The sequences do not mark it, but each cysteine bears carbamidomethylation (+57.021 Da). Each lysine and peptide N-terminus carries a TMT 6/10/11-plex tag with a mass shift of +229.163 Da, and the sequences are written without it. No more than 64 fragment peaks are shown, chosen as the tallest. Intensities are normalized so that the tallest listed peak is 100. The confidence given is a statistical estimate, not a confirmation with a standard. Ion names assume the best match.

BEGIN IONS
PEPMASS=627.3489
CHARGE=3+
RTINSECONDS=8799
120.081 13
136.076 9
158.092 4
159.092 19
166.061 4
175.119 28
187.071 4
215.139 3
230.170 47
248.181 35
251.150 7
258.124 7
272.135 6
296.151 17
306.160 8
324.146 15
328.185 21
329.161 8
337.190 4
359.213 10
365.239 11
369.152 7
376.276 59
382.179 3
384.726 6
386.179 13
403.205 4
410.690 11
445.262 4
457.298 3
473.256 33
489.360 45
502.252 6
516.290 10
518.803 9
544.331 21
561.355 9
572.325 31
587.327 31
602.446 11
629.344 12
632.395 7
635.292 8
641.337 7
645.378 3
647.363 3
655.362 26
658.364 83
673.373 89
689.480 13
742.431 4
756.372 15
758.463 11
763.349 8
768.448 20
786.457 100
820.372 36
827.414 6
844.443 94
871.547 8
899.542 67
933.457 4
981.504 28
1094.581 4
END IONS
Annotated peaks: 175.119 y1 +R | 403.205 y3 +NN | 516.290 y4 +I | 587.327 y5 +A | 658.364 y6 +A | 844.443 y7 +W | 981.504 y8 +H | 1094.581 y9 +L | 359.213 b1 +E | 473.256 b2 +N | 572.325 b3 +V | 673.373 b4 +T | 786.457 b5 +L | 899.542 b6 +L | 518.803 b7²⁺ +H | 647.363 b9²⁺ +WA | 158.092 y1-NH3 | 272.135 y2-NH3 | 386.179 y3-NH3 | 641.337 y6-NH3 | 827.414 y7-NH3 | 655.362 b4-H2O | 768.448 b5-H2O | 445.262 a2 | 544.331 a3 | 645.378 a4 | 758.463 a5 | 871.547 a6 | 215.139 internal TL | 251.150 internal LH | 258.124 internal WA | 296.151 internal HW-CO | 324.146 internal HW | 329.161 internal WAA | 159.092 immonium W | 230.170 tag ion
Peptide call: ENVTLLHWAAINNR (confidence 0.99)
Modified residues: only the fixed ones
Chemical formula: C81[13C]4H135N24[15N]O23
Mass error: -1.0 ppm
Source protein: Palmitoyltransferase ZDHHC17 (ZDHHC17, Q8IUH5)
Observed mass: 1879.025 Da

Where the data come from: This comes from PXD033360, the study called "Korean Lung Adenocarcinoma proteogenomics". Origin (species): Homo sapiens. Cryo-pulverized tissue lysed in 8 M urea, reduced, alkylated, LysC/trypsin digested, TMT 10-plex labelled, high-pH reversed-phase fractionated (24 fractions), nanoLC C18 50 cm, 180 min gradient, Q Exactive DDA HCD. Conditions of this sample: material: lung tissue; clinical group: never-smoker lung adenocarcinoma without EGFR or ALK alteration; extract: tryptic peptides, high-pH reversed-phase fraction, global proteome; fraction: 8. The digest was prepared with trypsin. Fragment spectra were generated by HCD and measured on Q Exactive.